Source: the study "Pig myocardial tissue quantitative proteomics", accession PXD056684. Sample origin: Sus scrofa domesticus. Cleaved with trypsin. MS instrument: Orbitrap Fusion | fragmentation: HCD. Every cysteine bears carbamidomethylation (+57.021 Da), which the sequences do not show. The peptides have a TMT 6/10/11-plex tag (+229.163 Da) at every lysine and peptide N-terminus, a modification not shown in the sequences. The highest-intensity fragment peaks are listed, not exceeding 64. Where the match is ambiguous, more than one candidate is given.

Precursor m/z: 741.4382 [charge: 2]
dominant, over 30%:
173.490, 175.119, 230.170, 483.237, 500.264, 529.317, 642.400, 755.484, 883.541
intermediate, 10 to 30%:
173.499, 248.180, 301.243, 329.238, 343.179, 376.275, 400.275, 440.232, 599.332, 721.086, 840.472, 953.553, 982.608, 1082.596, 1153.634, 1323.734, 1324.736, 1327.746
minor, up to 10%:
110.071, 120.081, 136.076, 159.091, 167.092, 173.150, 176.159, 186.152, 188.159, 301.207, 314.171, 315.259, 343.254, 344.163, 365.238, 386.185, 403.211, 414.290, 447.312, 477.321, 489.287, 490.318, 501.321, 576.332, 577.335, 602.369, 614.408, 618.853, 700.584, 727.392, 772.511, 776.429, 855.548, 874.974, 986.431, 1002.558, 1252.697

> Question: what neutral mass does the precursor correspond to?
The m/z less the proton mass (1.00728), all multiplied by 2, is 1480.862 Da.

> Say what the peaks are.
- y1 +R, 175.119
- y3 +PM, 403.211
- y4 +P, 500.264
- y5 +V, 599.332
- y6 +Q, 727.392
- y7 +L, 840.472
- y8 +I, 953.553
- y9 +E, 1082.596
- y10 +A, 1153.634
- b1 +V, 329.238
- b2 +A, 400.275
- b3 +E, 529.317
- b4 +I, 642.400
- b5 +L, 755.484
- b6 +Q, 883.541
- b7 +V, 982.608
- y3-NH3, 386.185
- y4-NH3, 483.237
- a1, 301.243
- a3, 501.321
- a4, 614.408
- a6, 855.548
- internal AEI, 314.171
- tag ion, 230.170

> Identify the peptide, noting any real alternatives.
VAEILQVPPMR, probability 99%

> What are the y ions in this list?
y1, y3, y4, y5, y6, y7, y8, y9 and y10.

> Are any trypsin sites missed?
No missed cleavages.

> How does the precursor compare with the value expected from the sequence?
Error -1.4 ppm vs. calculated m/z 741.4392.